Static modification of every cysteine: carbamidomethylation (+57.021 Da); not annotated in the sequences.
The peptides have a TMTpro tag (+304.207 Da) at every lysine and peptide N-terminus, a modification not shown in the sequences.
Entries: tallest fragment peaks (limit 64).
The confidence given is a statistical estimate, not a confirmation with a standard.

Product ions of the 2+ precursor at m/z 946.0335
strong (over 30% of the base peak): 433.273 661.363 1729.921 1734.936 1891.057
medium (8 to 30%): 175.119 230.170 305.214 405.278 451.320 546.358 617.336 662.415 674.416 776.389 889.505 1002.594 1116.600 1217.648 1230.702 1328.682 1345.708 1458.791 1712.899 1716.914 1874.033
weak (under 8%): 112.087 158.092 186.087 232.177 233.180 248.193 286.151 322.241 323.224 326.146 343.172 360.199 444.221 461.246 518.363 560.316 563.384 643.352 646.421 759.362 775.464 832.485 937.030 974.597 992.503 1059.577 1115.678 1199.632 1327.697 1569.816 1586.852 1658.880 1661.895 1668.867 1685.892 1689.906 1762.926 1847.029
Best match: QLQTGGIIDTVTGQR
Confidence in the match: high, 99%
Mods: only the fixed ones
Elemental formula: C74[13C]7H140N22[15N]2O27
Explained intensity: 62%
Bond coverage: 13 of 14
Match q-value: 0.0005
Taxon: Homo sapiens
Residues whose order the peaks leave open: G13-Q14
Fragment matches: 112.087 imm. R-NH3; 158.092 y1-NH3; 175.119 y1; 186.087 GQ internal; 286.151 y2-NH3; 305.214 cleaved tag; 343.172 y3-NH3; 360.199 y3; 405.278 a1; 433.273 b1; 444.221 y4-NH3; 461.246 y4; 518.363 a2; 546.358 b2; 560.316 y5; 643.352 y6-H2O; 646.421 a3; 661.363 y6; 674.416 b3; 759.362 y7-NH3; 775.464 b4; 776.389 y7; 832.485 b5; 889.505 b6; 937.030 parent-H2O²⁺; 974.597 a7; 1002.594 b7; 1059.577 y10; 1115.678 b8; 1116.600 y11; 1199.632 y12-H2O; 1217.648 y12; 1230.702 b9; 1327.697 y13-H2O; 1328.682 y13-NH3; 1345.708 y13; 1458.791 y14; 1891.057 parent

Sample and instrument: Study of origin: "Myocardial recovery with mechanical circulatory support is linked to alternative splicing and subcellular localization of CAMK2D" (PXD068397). Sampled organism(s): Homo sapiens. The digesting enzyme was trypsin. Instrument: Q Exactive HF-X. Multiply charged fragments may be listed at their singly charged m/z, since the data were charge-deconvoluted.